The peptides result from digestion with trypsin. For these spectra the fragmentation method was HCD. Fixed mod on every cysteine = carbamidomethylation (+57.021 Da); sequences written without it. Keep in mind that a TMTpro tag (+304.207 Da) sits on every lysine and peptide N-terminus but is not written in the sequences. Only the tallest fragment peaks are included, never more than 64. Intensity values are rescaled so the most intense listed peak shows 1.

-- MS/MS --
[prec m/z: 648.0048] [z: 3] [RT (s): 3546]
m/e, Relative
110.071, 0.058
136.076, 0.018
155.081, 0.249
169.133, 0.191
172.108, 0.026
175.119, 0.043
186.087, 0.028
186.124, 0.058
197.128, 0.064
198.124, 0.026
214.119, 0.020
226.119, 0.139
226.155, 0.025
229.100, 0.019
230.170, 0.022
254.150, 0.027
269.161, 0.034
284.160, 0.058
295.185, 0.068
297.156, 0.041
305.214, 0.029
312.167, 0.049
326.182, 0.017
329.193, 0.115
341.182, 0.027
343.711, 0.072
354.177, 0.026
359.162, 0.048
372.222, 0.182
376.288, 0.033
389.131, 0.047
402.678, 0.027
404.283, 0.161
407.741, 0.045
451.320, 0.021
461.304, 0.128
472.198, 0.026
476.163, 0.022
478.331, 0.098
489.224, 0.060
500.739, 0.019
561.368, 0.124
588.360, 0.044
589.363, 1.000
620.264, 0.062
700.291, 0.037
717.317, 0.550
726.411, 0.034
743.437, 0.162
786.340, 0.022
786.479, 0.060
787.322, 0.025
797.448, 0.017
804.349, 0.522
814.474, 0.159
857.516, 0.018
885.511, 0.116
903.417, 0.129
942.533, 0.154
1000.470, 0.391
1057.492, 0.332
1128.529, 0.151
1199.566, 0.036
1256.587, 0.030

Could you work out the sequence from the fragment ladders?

Precursor m/z 648.0048, charge 3+, neutral mass 1940.993 Da.

Beginning at water plus a proton (19.018), read the y ions from the C-terminus:
y1 175.119: +156.101 = R
y3 329.193: +154.074 = a mass that would fit G + P
y4 489.224: +160.031 = C(+57.02)
y5 620.264: +131.040 = M
y6 717.317: +97.053 = P
y7 804.349: +87.032 = S
y8 903.417: +99.068 = V
y9 1000.470: +97.053 = P
y10 1057.492: +57.022 = G
y11 1128.529: +71.037 = A
y12 1199.566: +71.037 = A
y13 1256.587: +57.021 = G
Between the last y ion and the whole peptide (MH+): 685.41 = a gap (residues unknown)

For the b series, read from the N-terminus and start from a proton (1.007):
b1 404.283: +403.276 = V with the terminal +304.21
b2 461.304: +57.021 = G
b3 589.363: +128.059 = Q
b5 743.437: +154.074 = a mass that would fit G + P
b6 814.474: +71.037 = A
b7 885.511: +71.037 = A
b8 942.533: +57.022 = G

Given the precursor mass, the b ion at 589.363 and the y ion at 1256.587 break bonds that are 97.06 apart: P

Combined: VGQPGAAGPVSPMC<gap 154.074>R. These steps give only the mass of each gap.

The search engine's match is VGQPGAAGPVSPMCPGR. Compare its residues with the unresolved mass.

PG accounts for the 154.074 gap (calc. 154.074).
Peptide mass: 1940.989 Da (calculated).

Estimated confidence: firm, 99%
Fragment annotation: 175.12: y1 +R | 329.19: y3 +PG | 489.22: y4 +C | 620.26: y5 +M | 717.32: y6 +P | 359.16: y6^2+ | 804.35: y7 +S | 402.68: y7^2+ | 903.42: y8 +V | 1000.47: y9 +P | 500.74: y9^2+ | 1057.49: y10 +G | 1128.53: y11 +A | 1199.57: y12 +A | 1256.59: y13 +G | 404.28: b1 +V | 461.30: b2 +G | 589.36: b3 +Q | 743.44: b5 +PG | 814.47: b6 +A | 885.51: b7 +A | 942.53: b8 +G | 312.17: y3-NH3 | 472.20: y4-NH3 | 700.29: y6-NH3 | 786.34: y7-H2O | 787.32: y7-NH3 | 726.41: b5-NH3 | 797.45: b6-NH3 | 376.29: a1 | 561.37: a3 | 786.48: a6 | 857.52: a7 | 155.08: int. PG | 169.13: int. PV-CO | 186.09: int. GQ | 197.13: int. PV | 198.12: int. QP-CO | 226.12: int. QP | 229.10: int. PM | 254.15: int. GPV | 284.16: int. PVS | 297.16: int. PGAA | 341.18: int. GPVS | 354.18: int. QPGA | 389.13: int. PMC | 476.16: int. SPMC | 305.21: intact tag